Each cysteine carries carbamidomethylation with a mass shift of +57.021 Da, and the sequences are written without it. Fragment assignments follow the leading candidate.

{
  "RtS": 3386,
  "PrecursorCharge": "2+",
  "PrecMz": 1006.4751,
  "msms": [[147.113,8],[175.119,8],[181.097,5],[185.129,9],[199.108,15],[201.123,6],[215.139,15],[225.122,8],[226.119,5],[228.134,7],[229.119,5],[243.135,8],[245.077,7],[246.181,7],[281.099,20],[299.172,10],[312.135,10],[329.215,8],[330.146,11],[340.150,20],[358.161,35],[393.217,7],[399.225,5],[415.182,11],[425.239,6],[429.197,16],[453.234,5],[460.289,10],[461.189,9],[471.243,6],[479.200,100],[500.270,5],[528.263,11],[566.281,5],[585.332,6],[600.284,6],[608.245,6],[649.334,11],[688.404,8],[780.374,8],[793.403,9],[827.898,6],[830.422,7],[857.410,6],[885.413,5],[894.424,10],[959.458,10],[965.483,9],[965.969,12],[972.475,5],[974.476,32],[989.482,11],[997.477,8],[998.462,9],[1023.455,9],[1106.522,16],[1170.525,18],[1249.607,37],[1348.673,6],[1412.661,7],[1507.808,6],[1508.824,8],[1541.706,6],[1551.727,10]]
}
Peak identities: 147.11 is y1 +K, 246.18 is y2 +V, 393.22 is y3 +M[+15.9949], 649.33 is y6 +GAQ, 780.37 is y7 +M, 894.42 is y8 +N, 1023.46 is y9 +E, 1170.53 is y10 +F, 1412.66 is y12 +NK, 1541.71 is y13 +E, 827.90 is y14²⁺ +L, 885.41 is y15²⁺ +D, 243.14 is b2 +EI, 358.16 is b3 +D, 471.24 is b4 +L, 600.28 is b5 +E, 989.48 is b8 +NKF, 585.33 is y6-CH4SO, 830.42 is y8-CH4SO, 959.46 is y9-CH4SO, 1106.52 is y10-CH4SO, 1348.67 is y12-CH4SO, 225.12 is b2-H2O, 340.15 is b3-H2O, 453.23 is b4-H2O, 972.48 is b8-NH3, 215.14 is a2, 974.48 is parent-CH4SO²⁺, 997.48 is parent-H2O²⁺
Peptide candidates:
* EIDLENKFENMGAQM[+15.9949]VK	99%
Mods: oxidation on M15
Elemental formula: C85H138N22O30S2
Calculated monoisotopic mass: 2010.9391 Da
Bond coverage: 12 of 16
Protein: Chaperonin GroEL 1 (groEL1, Q1D3Y5)
Residues the ladder does not order: E1-I2, N6-K7, G12-Q14
Another precursor seems to contribute: INAYSNTPFPDTSTELSR (2+), giving 175.12 is y1, 228.13 is b2, 299.17 is b3, 793.40 is y7, 1249.61 is y11, 1551.73 is y14

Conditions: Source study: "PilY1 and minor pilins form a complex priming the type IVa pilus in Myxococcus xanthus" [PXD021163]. The sample was sourced from Myxococcus xanthus DK 1622. Experimental condition: strain: DK1622 derivative. Digestion of the proteins employed trypsin. Spectra were acquired on Q Exactive.